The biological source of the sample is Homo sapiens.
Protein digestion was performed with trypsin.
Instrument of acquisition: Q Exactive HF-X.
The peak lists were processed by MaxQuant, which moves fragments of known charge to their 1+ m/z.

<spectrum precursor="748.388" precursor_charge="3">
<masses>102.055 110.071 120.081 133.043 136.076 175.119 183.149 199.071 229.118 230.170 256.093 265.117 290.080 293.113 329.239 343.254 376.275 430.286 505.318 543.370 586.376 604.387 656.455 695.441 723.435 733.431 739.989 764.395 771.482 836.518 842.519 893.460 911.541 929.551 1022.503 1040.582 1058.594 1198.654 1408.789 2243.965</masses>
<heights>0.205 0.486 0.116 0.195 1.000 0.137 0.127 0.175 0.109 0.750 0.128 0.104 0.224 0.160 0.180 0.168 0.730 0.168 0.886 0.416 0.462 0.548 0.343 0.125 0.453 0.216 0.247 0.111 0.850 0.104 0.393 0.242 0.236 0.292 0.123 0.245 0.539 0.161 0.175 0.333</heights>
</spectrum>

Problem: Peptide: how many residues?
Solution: Residue count: 15.

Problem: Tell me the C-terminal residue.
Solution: The residue is lysine (K).

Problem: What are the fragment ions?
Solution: {"imm. E": 102.055, "imm. C(cam)": 133.043, "imm. Y": 136.076, "internal LD": 229.118, "whole tag": 230.170, "internal EY-CO": 265.117, "internal EC(+57.02)": 290.080, "internal EY": 293.113, "b1+": 329.239, "y1+": 376.275, "b2+": 430.286, "y2+": 505.318, "b3+": 543.370, "y3-H2O+": 586.376, "y3+": 604.387, "b4+": 656.455, "y4+": 733.431, "b5+": 771.482, "b6+": 842.519, "y5+": 893.460, "b7-H2O+": 911.541, "b7+": 929.551, "y6+": 1022.503, "b8-H2O+": 1040.582, "b8+": 1058.594}

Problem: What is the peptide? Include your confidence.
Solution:
#1 (+229.16)-VTLLDASEYEC(+57.02)EVEK(+229.16) (99%)

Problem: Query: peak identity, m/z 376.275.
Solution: m/z 376.275 represents y1+, namely the last residue (K), charge 1+.